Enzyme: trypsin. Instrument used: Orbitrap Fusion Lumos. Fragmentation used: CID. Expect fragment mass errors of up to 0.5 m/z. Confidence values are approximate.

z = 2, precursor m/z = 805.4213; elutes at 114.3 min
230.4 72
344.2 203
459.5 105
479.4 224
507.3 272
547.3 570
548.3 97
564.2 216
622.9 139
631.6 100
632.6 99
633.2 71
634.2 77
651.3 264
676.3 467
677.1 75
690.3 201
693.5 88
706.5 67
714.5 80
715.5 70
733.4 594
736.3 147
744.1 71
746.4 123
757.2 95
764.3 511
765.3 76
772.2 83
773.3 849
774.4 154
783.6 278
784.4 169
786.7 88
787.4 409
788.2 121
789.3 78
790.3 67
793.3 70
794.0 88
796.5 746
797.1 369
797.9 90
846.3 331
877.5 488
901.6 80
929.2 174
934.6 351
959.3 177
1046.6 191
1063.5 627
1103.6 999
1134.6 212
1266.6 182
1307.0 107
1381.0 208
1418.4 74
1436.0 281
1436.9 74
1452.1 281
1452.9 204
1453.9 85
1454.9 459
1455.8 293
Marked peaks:
* 547.3 = y(5)
* 676.3 = y(6) +E
* 733.4 = y(7) +G
* 846.3 = y(8) +I
* 959.3 = y(9) +L
* 1046.6 = y(10) +S
* 1103.6 = y(11) +G
* 1266.6 = y(12) +Y
* 344.2 = b(1) +(+229.16)-N
* 507.3 = b(2) +Y
* 564.2 = b(3) +G
* 651.3 = b(4) +S
* 764.3 = b(5) +L
* 877.5 = b(6) +I
* 934.6 = b(7) +G
* 1063.5 = b(8) +E
* 1134.6 = b(9) +A
* 633.2 = b(4)-H2O
* 634.2 = b(4)-NH3
* 746.4 = b(5)-H2O
* 796.5 = precursor-H2O(2+)
* 548.3 = y(5) isotope
* 677.1 = y(6) isotope
* 765.3 = b(5) isotope
Peptide candidates:
1. (+229.16)-NYGSLIGEATAER (near certain, 99%)
Modified residues: a TMT 6/10/11-plex tag on the N-terminus; Formula: C66[13C]4H113N18[15N]O24; Calculated mass: 1608.8310 Da; Error: -1.9 ppm; Bonds covered: 9 of 12; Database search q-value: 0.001; Neutral mass: 1608.828 Da; Stretches of unproven order: T10-R13